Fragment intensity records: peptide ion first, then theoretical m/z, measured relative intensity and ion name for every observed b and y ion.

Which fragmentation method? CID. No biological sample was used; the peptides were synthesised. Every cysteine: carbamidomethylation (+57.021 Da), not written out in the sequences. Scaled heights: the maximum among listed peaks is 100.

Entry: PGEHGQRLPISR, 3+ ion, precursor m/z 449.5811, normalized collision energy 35
155.081,6[b2] 175.119,6[y1] 236.648,4[y4++] 262.151,2[y2]
284.124,11[b3] 371.240,5[y6++] 375.235,5[y3] 381.686,22[b7++]
421.183,16[b4] 435.269,6[y7++] 438.228,19[b8++] 463.780,43[y8++]
472.288,33[y4] 478.204,2[b5] 486.754,6[b9++] 532.310,70[y9++]
543.296,6[b10++] 585.372,11[y5] 586.812,12[b11++] 596.831,31[y10++]
606.263,1[b6] 625.342,100[y11++]

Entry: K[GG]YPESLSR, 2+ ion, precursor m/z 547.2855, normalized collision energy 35
262.151,2[y2] 375.235,1[y3] 406.208,41[b2] 462.267,5[y4]
591.310,1[y5] 632.304,2[b4] 688.362,100[y6] 832.420,2[b6]
851.426,3[y7]

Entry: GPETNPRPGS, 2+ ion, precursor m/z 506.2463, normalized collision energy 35
155.081,4[b2] 260.124,20[y3] 284.124,10[b3] 385.172,8[b4]
416.225,5[y4] 425.214,3[b8++] 429.209,3[y8++] 453.725,6[b9++]
477.736,4[y9++] 499.215,22[b5] 513.278,100[y5] 596.267,2[b6]
627.321,26[y6] 728.369,26[y7] 752.369,27[b7] 857.411,6[y8]

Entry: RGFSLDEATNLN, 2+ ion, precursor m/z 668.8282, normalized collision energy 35
246.145,4[y2] 360.188,2[y3] 461.235,4[y4] 532.273,4[y5]
546.259,11[b10++] 561.314,3[b5] 602.801,100[b11++] 661.315,2[y6]
676.341,2[b6] 776.342,1[y7] 805.384,6[b7] 876.421,12[b8]
977.469,10[b9] 1091.512,15[b10] 1204.596,7[b11]

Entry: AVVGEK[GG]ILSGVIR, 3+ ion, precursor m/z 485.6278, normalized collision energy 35
171.113,8[b2] 266.166,5[y5++] 270.181,5[b3] 288.203,3[y2]
322.708,7[y6++] 327.203,1[b4] 379.250,1[y7++] 387.271,4[y3]
406.237,7[b7++] 444.293,21[y4] 456.245,8[b5] 462.779,24[b8++]
500.319,3[y8++] 506.295,11[b9++] 531.325,31[y5] 534.806,2[b10++]
564.840,3[y9++] 584.340,9[b11++] 593.351,27[y10++] 640.882,3[b12++]
642.885,100[y11++] 644.409,16[y6] 692.420,1[y12++] 698.383,2[b6]
811.467,7[b7] 924.551,3[b8]

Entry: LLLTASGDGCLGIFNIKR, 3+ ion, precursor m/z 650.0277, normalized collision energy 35
227.175,9[b2] 340.259,3[b3] 441.307,3[b4] 512.344,4[b5]
589.329,2[y10++] 599.376,2[b6] 675.353,19[y12++] 718.869,19[y13++]
754.388,33[y14++] 804.912,59[y15++] 861.454,100[y16++] 917.996,3[y17++]

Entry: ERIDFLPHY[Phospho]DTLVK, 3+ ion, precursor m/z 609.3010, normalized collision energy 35
246.181,4[y2] 359.265,2[y3] 399.235,2[b3] 409.688,2[y6++]
436.237,2[b7++] 460.313,12[y4] 478.218,9[y7++] 504.767,7[b8++]
514.262,25[b4] 526.744,100[y8++] 575.340,5[y5] 583.286,16[y9++]
626.282,3[b9++] 656.820,30[y10++] 661.330,13[b5] 683.795,15[b10++]
714.334,3[y11++] 734.319,12[b11++] 770.876,2[y12++] 774.414,50[b6]
790.861,15[b12++] 818.370,12[y6] 840.395,11[b13++] 848.927,2[y13++]
871.467,1[b7] 955.428,6[y7] 1008.526,1[b8] 1052.481,8[y8]

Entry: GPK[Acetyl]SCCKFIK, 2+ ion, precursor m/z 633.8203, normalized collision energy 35
260.197,10[y2] 286.628,3[b5++] 325.187,48[b3] 348.199,2[y5++]
407.265,20[y3] 412.219,6[b4] 428.214,2[y6++] 430.691,3[b7++]
471.730,4[y7++] 504.225,17[b8++] 535.360,8[y4] 556.783,21[y8++]
560.768,19[b9++] 572.250,6[b5] 605.310,32[y9++] 695.391,11[y5]
732.280,5[b6] 855.422,28[y6] 860.375,19[b7] 942.454,100[y7]
1007.444,24[b8] 1112.559,15[y8] 1120.528,82[b9]

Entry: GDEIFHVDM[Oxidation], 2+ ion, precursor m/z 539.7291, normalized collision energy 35
166.053,8[y1] 173.056,6[b2] 281.080,15[y2] 302.098,51[b3]
350.158,1[b6++] 380.149,10[y3] 389.184,4[y6++] 415.182,28[b4]
453.705,5[y7++] 457.206,3[b8++] 511.218,17[y8++] 517.208,26[y4]
562.251,10[b5] 664.276,100[y5] 699.310,12[b6] 777.360,66[y6]
798.378,22[b7] 906.403,4[y7] 913.405,29[b8]

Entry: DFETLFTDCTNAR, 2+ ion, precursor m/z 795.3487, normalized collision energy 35
246.156,2[y2] 263.103,3[b2] 360.199,6[y3] 392.145,4[b3]
461.247,8[y4] 492.714,2[y8++] 493.193,8[b4] 599.780,4[y10++]
606.277,25[b5] 621.277,15[y5] 664.301,14[y11++] 736.304,40[y6]
737.835,12[y12++] 753.345,31[b6] 837.352,59[y7] 854.393,15[b7]
969.420,6[b8] 984.420,100[y8] 1097.504,14[y9] 1129.451,14[b9]
1198.552,12[y10] 1230.498,4[b10] 1327.595,3[y11] 1344.541,3[b11]
1415.578,4[b12]